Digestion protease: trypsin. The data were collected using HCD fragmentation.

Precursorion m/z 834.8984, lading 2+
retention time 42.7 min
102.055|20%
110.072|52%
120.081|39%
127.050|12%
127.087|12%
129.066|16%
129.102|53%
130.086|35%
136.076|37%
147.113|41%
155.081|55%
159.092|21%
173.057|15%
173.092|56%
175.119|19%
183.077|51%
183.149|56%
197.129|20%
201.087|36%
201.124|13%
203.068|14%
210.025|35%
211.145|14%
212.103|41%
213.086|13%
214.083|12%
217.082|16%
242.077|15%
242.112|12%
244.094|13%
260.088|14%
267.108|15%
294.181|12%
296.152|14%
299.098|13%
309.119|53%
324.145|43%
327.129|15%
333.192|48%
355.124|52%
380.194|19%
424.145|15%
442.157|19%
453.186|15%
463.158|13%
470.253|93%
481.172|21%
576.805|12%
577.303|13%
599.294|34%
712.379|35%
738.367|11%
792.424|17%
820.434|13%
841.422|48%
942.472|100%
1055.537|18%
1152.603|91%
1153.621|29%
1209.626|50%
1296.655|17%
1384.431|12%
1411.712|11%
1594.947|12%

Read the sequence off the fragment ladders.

With m/z 834.8984 and charge 2+, the precursor has a neutral mass of 1667.782 Da.

y ladder, read from the C-terminal end, beginning with water plus a proton (19.018):
y1 147.113: +128.095 = K
y2 333.192: +186.079 = W
y3 470.253: +137.061 = H
y4 599.294: +129.041 = E
y5 712.379: +113.085 = L/I
y6 841.422: +129.043 = E
y7 942.472: +101.050 = T
y9 1152.603: +210.131 = perhaps L/I + P (order unknown)
y10 1209.626: +57.023 = G
y11 1296.655: +87.029 = S
Last y ion to whole peptide (MH+): 372.13 = a gap, left open

These steps get as far as (372.13 Da)SG(210.131 Da)TELEHWK, leaving the gaps open. Any L could be I.

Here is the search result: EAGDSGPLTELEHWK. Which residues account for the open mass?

372.13: EAGD, 372.128 by calculation
210.131: PL, 210.137 by calculation
Whole peptide: calculated 1667.779 Da, measured 1667.782.

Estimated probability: 99%
Assignments: 147.113 y1; 333.192 y2; 470.253 y3; 599.294 y4; 712.379 y5; 841.422 y6; 942.472 y7; 1152.603 y9; 576.805 y9++; 1209.626 y10; 1296.655 y11; 201.087 b2; 129.102 y1-H2O; 130.086 y1-NH3; 183.077 b2-H2O; 355.124 b4-H2O; 442.157 b5-H2O; 102.055 a1; 173.092 a2; 127.087 int(GP-CO); 129.066 int(AG); 155.081 int(GP); 173.057 int(GD); 183.149 int(PL-CO); 203.068 int(DS); 211.145 int(PL); 242.077 int(GDS-H2O); 242.112 int(SGP); 244.094 int(AGD); 260.088 int(GDS); 267.108 int(EH); 296.152 int(HW-CO); 324.145 int(HW); 380.194 int(LEH); 453.186 int(EHW); 110.072 imm(H); 159.092 imm(W); 577.303 y9++ M+1